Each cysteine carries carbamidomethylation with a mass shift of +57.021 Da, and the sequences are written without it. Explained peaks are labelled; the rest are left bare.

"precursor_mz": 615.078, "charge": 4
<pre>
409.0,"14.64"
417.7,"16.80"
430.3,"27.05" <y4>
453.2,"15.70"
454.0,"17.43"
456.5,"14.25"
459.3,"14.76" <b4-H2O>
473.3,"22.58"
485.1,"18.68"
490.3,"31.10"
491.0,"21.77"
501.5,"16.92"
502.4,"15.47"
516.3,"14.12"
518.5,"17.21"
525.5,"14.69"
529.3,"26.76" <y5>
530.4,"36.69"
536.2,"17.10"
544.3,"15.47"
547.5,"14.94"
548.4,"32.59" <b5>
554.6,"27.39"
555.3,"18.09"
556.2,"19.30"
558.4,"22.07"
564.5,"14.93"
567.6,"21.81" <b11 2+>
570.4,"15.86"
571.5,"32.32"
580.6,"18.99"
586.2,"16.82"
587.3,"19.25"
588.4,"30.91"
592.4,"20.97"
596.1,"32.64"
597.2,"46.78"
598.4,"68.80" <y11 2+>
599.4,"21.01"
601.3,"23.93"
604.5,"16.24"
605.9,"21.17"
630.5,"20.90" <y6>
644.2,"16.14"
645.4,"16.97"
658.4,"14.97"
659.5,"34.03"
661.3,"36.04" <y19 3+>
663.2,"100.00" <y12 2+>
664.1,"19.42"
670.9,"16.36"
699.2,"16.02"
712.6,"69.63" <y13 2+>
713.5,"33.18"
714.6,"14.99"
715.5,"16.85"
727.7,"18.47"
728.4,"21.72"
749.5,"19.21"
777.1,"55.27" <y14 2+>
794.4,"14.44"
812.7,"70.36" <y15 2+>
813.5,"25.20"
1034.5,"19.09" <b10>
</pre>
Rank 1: LYSIASAQAEVESEVHITVGVVR
P(correct): 99%
PTMs: none
Calculated mass: 2456.2911 Da
Backbone bonds with an ion: 10 of 22
Neutral mass: 2456.283 Da
Residues the ladder does not order: L1-I4, S6-Q8, S13-I17, G20-R23

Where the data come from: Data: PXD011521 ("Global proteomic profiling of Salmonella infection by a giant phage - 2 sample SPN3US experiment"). The sample was digested using trypsin. The experiment used LTQ Orbitrap Velos as its mass spectrometer. Fragment m/z values are accurate only to about 0.5.